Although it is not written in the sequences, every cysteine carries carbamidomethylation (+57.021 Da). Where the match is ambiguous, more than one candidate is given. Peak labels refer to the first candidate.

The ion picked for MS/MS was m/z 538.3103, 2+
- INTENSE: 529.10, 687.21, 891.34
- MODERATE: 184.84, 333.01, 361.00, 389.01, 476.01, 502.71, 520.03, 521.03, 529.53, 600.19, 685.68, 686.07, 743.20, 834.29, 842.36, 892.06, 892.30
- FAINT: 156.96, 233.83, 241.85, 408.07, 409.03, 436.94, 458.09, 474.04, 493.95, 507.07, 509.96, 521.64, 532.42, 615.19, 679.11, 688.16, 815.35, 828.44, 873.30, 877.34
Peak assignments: y2 +SK = 233.83; y3 +V = 333.01; y6 +PAV = 600.19; y7 +S = 687.21; y8 +F = 834.29; y9 +G = 891.34; y10²⁺ +L = 502.71; b2 +AL = 184.84; b3 +G = 241.85; b4 +F = 389.01; b5 +S = 476.01; b8 +PAV = 743.20; b9 +V = 842.36; y9-H2O = 873.30; b5-H2O = 458.09; a2 = 156.96; a4 = 361.00; precursor-H2O²⁺ = 529.10; y7 M+1 = 688.16
Suggested sequence: ALGFSPAVVSK 0.99
PTMs: none
Chemical formula: C50H82N12O14
Calculated monoisotopic mass: 1074.6073 Da
Precursor error: -1.2 ppm
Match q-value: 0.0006
Neutral mass: 1074.606 Da

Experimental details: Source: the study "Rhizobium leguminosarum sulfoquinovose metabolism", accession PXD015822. The sample analysed here came from Rhizobium cf. leguminosarum. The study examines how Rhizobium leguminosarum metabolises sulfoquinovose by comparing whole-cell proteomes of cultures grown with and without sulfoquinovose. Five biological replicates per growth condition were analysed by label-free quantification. Experimental condition: material: whole cell lysate; treatment: sulfoquinovose. Proteins were subjected to digestion with trypsin. The instrument in this experiment was LTQ Orbitrap Elite; ions were fragmented by CID. Fragment tolerance: 0.5 m/z.